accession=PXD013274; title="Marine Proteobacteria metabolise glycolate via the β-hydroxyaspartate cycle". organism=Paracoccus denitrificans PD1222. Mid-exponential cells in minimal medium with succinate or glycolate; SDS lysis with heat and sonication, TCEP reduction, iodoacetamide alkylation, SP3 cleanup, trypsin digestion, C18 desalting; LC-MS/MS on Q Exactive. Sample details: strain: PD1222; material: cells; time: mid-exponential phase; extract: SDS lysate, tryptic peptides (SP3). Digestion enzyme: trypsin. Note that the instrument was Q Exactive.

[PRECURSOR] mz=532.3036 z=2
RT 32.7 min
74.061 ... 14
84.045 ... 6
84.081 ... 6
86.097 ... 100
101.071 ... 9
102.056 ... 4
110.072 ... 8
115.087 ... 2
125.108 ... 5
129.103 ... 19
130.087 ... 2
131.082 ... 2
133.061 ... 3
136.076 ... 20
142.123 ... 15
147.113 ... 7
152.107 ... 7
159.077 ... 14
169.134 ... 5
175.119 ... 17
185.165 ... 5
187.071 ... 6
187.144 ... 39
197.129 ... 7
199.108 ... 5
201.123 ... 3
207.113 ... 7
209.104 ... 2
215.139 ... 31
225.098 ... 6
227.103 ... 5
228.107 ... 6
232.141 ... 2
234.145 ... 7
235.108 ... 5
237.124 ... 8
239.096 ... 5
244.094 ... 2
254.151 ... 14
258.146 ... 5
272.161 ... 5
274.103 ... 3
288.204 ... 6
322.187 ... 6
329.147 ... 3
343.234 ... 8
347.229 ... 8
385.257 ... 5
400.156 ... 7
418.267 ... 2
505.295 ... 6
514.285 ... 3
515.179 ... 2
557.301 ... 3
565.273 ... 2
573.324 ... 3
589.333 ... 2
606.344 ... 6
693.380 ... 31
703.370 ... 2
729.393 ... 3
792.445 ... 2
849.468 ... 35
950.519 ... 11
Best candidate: LTGVSTSALSK
How sure: 99%
Monoisotopic mass: 1062.5921 Da
Precursor mass error: +0.5 ppm
Protein match: Transcriptional regulator, XRE family (Pden_4870, A1BBN6)
Residues: 49-59
Measured neutral mass: 1062.593 Da
Stretches of unproven order: none
What each peak is: {"imm T": 74.06, "imm K-NH3": 84.08, "imm L/I": 86.10, "y1-H2O+": 129.10, "y1-NH3+": 130.09, "int(TG-CO)": 131.08, "y1+": 147.11, "int(TG)": 159.08, "a2+": 187.14, "b2-H2O+": 197.13, "int(LS)": 201.12, "b2+": 215.14, "y2+": 234.15, "b3-H2O+": 254.15, "int(TGV)": 258.15, "b3+": 272.16, "y3+": 347.23, "y4+": 418.27, "y5+": 505.30, "y6+": 606.34, "y7+": 693.38, "y8+": 792.45, "y9+": 849.47, "y10+": 950.52}